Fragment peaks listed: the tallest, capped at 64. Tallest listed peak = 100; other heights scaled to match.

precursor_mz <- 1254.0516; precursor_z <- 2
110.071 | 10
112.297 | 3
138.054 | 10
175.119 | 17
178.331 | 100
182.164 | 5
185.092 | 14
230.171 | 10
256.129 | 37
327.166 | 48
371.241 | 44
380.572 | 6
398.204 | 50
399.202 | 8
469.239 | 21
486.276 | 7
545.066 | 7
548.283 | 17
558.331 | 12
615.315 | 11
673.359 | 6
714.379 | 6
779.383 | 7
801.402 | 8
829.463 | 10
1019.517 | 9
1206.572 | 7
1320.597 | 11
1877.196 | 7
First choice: [Acetyl]-AAAAAAAGDSDSWDADAFSVEDPVR (prob. 99%)
Modifications: acetylation on the N-terminus; Precursor error: +0.1 ppm; Cleavages seen: 11 of 24; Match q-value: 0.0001; Protein match: Eukaryotic translation initiation factor 3 subunit J (EIF3J, O75822); Position in protein: 2-26; Protein's organism: Homo sapiens; Measured neutral mass: 2506.089 Da; Residues whose order the peaks leave open: A1-A2, A7-W13, D14-D16, A17-S19, E21-D22, P23-V24
Matched peaks: y1 175.119; b2 185.092; b3 256.129; b4 327.166; y3 371.241; b5 398.204; b6 469.239; y5 615.315; y6 714.379; y9 1019.517; y12 1320.597

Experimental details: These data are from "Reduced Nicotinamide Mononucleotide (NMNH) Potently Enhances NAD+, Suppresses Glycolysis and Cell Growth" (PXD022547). This one is from Homo sapiens. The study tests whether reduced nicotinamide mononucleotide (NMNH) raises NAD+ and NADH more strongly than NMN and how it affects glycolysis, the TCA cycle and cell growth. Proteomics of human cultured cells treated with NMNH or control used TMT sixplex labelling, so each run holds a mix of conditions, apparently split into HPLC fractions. Sample conditions: material: cultured cells. enzyme=trypsin. Note that the data were acquired on Orbitrap Fusion Lumos with HCD fragmentation.